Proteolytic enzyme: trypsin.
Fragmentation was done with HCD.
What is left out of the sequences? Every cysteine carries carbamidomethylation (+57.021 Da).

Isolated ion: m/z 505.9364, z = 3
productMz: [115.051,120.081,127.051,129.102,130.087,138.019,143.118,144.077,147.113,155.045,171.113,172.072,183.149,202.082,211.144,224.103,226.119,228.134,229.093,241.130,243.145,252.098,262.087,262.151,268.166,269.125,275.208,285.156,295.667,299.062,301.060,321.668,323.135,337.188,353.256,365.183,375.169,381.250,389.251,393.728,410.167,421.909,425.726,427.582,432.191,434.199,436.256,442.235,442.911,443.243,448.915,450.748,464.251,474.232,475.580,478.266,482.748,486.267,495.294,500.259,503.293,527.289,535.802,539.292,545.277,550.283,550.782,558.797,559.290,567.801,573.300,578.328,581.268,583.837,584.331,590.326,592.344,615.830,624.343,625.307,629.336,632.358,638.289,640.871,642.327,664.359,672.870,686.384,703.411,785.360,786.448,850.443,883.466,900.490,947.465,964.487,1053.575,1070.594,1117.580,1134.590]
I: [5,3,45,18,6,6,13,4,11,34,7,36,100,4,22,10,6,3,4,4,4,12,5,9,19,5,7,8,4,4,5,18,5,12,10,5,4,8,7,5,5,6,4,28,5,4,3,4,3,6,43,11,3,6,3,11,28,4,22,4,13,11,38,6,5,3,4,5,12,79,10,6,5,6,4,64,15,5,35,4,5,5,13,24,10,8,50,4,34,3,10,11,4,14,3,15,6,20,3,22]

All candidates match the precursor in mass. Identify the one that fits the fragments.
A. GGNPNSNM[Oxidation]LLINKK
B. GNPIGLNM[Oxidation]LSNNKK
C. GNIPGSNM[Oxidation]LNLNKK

The answer is GNPIGLNM[Oxidation]LSNNKK, option B.

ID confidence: 0.99
What each peak is: y1 147.113, y2 275.208, y3 389.251, y4 503.293, y5 590.326, y5²⁺ 295.667, y6 703.411, y7 850.443, y7²⁺ 425.726, y8 964.487, y8²⁺ 482.748, y9²⁺ 539.292, y10 1134.590, y10²⁺ 567.801, y11²⁺ 624.343, y12²⁺ 672.870, y12³⁺ 448.915, b2 172.072, b3 269.125, y1-H2O 129.102, y1-NH3 130.087, y4-NH3 486.267, y5-NH3 573.300, y6-NH3 686.384, y7-CH4SO 786.448, y7-CH4SO²⁺ 393.728, y8-CH4SO 900.490, y8-NH3 947.465, y8-CH4SO²⁺ 450.748, y8-NH3²⁺ 474.232, y10-CH4SO 1070.594, y10-CH4SO²⁺ 535.802, y10-H2O²⁺ 558.797, y10-NH3²⁺ 559.290, y11-CH4SO²⁺ 592.344, y11-NH3²⁺ 615.830, y12-CH4SO²⁺ 640.871, y12-NH3²⁺ 664.359, b2-NH3 155.045, b3-NH3 252.098, b4-NH3 365.183, a2 144.077, a3 241.130, precursor-NH3³⁺ 500.259, internal IG-CO 143.118, internal IG 171.113, internal PI-CO 183.149, internal SN 202.082, internal PI 211.144, internal LN 228.134, internal NN 229.093, internal NK 243.145, internal NM[Oxidation] 262.087, internal PIG 268.166, internal GLN 285.156, internal LNM[Oxidation] 375.169, internal PIGL 381.250, internal GLNM[Oxidation] 432.191, internal PIGLN 495.294, internal PIGLNM[Oxidation] 642.327